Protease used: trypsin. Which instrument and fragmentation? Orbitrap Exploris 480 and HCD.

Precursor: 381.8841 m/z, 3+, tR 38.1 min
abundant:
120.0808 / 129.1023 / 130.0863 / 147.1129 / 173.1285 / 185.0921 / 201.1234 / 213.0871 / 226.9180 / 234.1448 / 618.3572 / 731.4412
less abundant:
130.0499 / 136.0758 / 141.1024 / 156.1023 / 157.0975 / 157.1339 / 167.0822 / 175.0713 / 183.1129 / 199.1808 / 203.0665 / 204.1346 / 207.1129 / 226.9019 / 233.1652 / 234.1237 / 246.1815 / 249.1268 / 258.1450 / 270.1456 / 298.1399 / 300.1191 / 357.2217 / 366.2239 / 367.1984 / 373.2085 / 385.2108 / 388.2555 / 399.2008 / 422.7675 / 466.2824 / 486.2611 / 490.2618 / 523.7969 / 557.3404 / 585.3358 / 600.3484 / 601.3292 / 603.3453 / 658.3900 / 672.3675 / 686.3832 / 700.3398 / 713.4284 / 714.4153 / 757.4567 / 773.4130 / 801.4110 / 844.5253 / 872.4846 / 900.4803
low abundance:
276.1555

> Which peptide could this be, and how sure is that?
PDSILSREVK, 99%

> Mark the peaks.
y1-H2O = 129.1023; y1-NH3 = 130.0863; y1 = 147.1129; SI-CO internal = 173.1285; DS-CO internal = 175.0713; SI-H2O internal = 183.1129; a2 = 185.0921; SI internal = 201.1234; DS internal = 203.0665; b2 = 213.0871; y2 = 246.1815; b3 = 300.1191; y6-H2O(2+) = 357.2217; y6(2+) = 366.2239; b7(2+) = 385.2108; y7(2+) = 422.7675; y8(2+) = 466.2824; b9-H2O(2+) = 490.2618; y9(2+) = 523.7969; y5-H2O = 600.3484; y5-NH3 = 601.3292; y5 = 618.3572; y6-H2O = 713.4284; y6-NH3 = 714.4153; y6 = 731.4412; y7 = 844.5253